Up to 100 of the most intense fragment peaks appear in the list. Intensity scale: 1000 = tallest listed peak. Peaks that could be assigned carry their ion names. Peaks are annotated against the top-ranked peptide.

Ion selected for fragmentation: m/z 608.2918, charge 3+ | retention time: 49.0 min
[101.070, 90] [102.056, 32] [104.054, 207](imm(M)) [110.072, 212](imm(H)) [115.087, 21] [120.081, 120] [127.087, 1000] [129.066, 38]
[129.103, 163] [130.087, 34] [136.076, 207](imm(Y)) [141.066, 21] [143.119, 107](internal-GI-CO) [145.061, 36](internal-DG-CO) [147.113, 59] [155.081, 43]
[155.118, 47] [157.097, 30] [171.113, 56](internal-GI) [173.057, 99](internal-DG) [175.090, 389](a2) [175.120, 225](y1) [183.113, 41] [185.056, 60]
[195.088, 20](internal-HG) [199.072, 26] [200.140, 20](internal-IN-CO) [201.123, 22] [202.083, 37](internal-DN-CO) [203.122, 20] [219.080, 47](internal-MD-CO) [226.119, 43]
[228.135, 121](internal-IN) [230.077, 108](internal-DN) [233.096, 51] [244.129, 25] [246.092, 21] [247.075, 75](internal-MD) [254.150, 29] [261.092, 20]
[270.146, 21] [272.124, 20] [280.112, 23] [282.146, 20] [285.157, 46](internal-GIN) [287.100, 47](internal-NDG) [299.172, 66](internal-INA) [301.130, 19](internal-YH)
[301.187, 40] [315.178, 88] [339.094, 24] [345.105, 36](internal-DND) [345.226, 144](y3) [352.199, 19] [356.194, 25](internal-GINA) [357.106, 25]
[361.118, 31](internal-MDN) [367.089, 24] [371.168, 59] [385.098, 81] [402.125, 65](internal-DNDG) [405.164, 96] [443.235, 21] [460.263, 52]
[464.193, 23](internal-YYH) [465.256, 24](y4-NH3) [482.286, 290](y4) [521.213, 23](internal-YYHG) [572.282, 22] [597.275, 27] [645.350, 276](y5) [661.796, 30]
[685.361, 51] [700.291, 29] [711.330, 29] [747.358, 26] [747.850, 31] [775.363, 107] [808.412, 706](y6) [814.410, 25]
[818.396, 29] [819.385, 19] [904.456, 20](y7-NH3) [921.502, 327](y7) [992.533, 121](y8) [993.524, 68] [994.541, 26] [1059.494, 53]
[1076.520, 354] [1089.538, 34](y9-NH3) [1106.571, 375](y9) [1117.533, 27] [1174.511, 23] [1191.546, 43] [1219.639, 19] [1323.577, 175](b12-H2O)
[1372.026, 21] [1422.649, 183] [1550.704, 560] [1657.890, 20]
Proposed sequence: AMDNDGINAIYYHGLR - 0.99
Formula: C79H119N23O25S; Calculated mass: 1821.8468 Da; Precursor error: +3.7 ppm; Explained intensity: 52%; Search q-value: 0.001; Neutral mass: 1821.854 Da; Peptide ends: one end was not made by the enzyme; Order not shown by the fragments: A1-I7, G14-L15

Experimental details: Sample conditions: material: cell pellet. The enzyme used for digestion was trypsin. Spectra from Q Exactive.